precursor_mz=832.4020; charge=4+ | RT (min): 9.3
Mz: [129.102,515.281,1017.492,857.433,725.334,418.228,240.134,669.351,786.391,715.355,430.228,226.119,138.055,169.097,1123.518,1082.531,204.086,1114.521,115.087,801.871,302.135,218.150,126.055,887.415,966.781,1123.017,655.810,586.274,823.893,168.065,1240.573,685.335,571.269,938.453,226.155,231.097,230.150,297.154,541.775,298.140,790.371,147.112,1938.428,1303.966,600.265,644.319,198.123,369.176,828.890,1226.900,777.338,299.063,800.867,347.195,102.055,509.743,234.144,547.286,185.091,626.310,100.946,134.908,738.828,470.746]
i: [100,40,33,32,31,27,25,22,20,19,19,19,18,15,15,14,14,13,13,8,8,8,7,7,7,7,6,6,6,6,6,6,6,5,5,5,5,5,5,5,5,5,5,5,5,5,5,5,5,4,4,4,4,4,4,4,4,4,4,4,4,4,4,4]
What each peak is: 147.112 -> y1+ +K, 218.150 -> y2+ +A, 347.195 -> y3+ +E, 418.228 -> y4+ +A, 515.281 -> y5+ +P, 644.319 -> y6+ +E, 715.355 -> y7+ +A, 786.391 -> y8+ +A, 857.433 -> y9+ +A, 1082.531 -> y11+ +PQ, 541.775 -> y11++, 1123.017 -> b21++, 129.102 -> y1-H2O+, 626.310 -> y6-H2O+, 1240.573 -> y25-H2O++, 240.134 -> b2-H2O+, 470.746 -> b9-NH3++, 685.335 -> b13-H2O++, 828.890 -> b16-H2O++, 1114.521 -> b21-NH3++, 102.055 -> a1+, 230.150 -> a2+, 297.154 -> internal PQA, 298.140 -> internal AEP, 302.135 -> internal ATE, 369.176 -> internal AAEP, 571.269 -> internal PKESE, 1123.518 -> b21++ 13C
Best match: EKDKKAEGAATEEEGTPKESEPQAAAEPAEAK
Conf.: 90%
Modified residues: none; Monoisotopic mass: 3325.5798 Da; Explained intensity: 55%; Cleavages seen: 10 of 31; Measured neutral mass: 3325.579 Da; Order not shown by the fragments: E1-E21, P22-Q23

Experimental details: This sample is of Homo sapiens origin. Sample details: run type: fraction series; material: post-mortem brain tissue; clinical group: dementia; fraction: ERLIC fraction 12. Proteins were proteolysed with trypsin. MS/MS fragmentation: HCD.